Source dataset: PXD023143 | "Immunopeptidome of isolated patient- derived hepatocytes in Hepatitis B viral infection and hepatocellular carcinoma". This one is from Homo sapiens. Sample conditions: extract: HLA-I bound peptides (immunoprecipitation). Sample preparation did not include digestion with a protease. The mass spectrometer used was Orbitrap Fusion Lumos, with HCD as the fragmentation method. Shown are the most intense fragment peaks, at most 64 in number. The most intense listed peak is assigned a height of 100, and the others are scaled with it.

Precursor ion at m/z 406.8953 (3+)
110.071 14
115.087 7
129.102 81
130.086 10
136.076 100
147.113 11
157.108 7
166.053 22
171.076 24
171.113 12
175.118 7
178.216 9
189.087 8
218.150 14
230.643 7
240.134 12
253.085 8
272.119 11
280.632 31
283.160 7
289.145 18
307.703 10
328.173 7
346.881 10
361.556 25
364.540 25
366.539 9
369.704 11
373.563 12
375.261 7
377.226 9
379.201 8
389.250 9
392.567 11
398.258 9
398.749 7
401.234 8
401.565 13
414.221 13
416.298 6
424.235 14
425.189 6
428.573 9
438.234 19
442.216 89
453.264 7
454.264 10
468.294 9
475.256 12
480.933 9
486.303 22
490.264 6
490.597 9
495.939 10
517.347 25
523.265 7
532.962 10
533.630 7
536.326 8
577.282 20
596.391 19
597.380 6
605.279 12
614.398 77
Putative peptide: GRNNYPTIRK
Confidence: 0.99
Molecular formula: C52H87N19O15
Precursor error: +1.0 ppm
Cleavages seen: 6 of 9
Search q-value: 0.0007
Species: Homo sapiens
Residues whose order the peaks leave open: G1-N3, I8-R9
Ion assignments:
y1 +K 147.113
y3 +IR 416.298
y4 +T 517.347
y5 +P 614.398
y5²⁺ 307.703
b3 +GRN 328.173
b4 +N 442.216
b5 +Y 605.279
y1-H2O 129.102
y1-NH3 130.086
y5-H2O 596.391
b4-NH3 425.189
a4 414.221
a5 577.282
internal-PTIR 468.294
internal-YPTI 475.256
Imm-Y 136.076